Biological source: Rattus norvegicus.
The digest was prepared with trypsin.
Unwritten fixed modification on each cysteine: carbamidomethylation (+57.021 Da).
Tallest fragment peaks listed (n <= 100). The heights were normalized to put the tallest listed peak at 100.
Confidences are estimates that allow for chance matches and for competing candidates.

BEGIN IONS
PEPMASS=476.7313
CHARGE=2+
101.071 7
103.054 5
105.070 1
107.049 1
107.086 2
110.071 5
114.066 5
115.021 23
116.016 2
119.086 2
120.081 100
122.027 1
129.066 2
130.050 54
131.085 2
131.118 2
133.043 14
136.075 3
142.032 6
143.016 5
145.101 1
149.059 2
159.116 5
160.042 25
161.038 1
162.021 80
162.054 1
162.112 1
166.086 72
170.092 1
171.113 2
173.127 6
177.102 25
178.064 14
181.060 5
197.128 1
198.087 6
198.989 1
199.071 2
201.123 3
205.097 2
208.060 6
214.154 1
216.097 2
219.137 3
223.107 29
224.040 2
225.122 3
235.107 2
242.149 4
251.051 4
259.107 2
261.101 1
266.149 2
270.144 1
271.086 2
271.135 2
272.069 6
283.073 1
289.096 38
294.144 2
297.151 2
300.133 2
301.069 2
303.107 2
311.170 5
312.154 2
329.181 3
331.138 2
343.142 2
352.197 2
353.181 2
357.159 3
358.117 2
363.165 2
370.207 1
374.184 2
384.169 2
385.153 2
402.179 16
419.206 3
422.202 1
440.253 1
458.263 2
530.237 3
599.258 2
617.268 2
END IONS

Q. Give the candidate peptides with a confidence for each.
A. CQLQSLGF
Certainty: 99%
Other candidates: none found

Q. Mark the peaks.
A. 101.071 imm. Q, 120.081 imm. F, 133.043 a1, 166.086 y1, 171.113 int. LG, 173.127 int. SL-28, 198.087 int. QS-18, 201.123 int. SL, 205.097 y2-18, 214.154 int. QL-28, 216.097 int. QS, 223.107 y2, 242.149 int. QL, 261.101 a2, 271.086 b2-18, 272.069 b2-17, 289.096 b2, 311.170 int. LQS-18, 329.181 int. LQS, 370.207 int. QLQ, 374.184 a3, 384.169 b3-18, 385.153 b3-17, 402.179 b3, 530.237 b4, 599.258 b5-18, 617.268 b5

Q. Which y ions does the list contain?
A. y1 and y2.

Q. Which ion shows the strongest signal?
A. That's imm. F at m/z 120.081, in other words the immonium ion of phenylalanine.

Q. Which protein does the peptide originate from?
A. Uromodulin (Umod, P27590), residues 350 to 357; number of other genes with the same peptide: 1.

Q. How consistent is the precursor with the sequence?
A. Theoretical m/z = 476.7315, thus error = -0.4 ppm.